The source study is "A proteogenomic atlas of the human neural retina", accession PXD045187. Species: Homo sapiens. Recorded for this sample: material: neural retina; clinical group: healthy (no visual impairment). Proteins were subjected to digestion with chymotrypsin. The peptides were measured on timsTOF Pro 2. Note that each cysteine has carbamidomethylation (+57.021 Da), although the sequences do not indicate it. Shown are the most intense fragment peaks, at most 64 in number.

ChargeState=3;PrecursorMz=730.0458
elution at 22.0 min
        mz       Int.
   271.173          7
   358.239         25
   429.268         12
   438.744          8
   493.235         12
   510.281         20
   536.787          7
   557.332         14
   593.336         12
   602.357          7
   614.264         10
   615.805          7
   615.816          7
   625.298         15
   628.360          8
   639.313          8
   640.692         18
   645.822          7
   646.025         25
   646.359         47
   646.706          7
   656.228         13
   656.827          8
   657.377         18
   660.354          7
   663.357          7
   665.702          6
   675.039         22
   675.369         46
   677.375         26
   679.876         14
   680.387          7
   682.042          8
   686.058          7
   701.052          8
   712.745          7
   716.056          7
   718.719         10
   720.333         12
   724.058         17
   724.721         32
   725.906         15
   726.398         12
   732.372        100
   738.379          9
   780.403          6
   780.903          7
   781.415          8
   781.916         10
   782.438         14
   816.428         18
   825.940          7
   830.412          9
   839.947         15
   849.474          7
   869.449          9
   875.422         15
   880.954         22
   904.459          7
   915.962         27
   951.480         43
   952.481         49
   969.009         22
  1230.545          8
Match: SAKAAQASDLEKIHLDEKSF
Confidence: 99%
Modified residues: none
Formula: C95H154N26O33
Monoisotopic mass: 2187.1172 Da
Mass error: -0.7 ppm
Share of listed intensity explained: 37%
From protein: Transaldolase (TALDO1, P37837)
Residues: 275-294
Precursor neutral mass: 2187.116 Da
Order taken from the database: A2-K3, S8-D9, L10-E11, K12-I13, K18-F20
Explained peaks: 510.281 = y(4)+; 625.298 = y(5)+; 738.379 = y(6)+; 875.422 = y(7)+; 679.876 = y(11)++; 780.903 = y(13)++; 816.428 = y(14)++; 915.962 = y(16)++; 951.480 = y(17)++; 701.052 = y(19)+++; 429.268 = b(5)+; 557.332 = b(6)+; 628.360 = b(7)+; 830.412 = b(9)+; 536.787 = b(11)++; 657.377 = b(13)++; 725.906 = b(14)++; 782.438 = b(15)++; 839.947 = b(16)++; 904.459 = b(17)++; 493.235 = y(4)-NH3+; 720.333 = y(6)-H2O+; 724.058 = precursor-H2O+++; 680.387 = y(11)++ isotope; 726.398 = b(14)++ isotope; 781.415 = y(13)++ isotope; 781.916 = y(13)++ 2nd isotope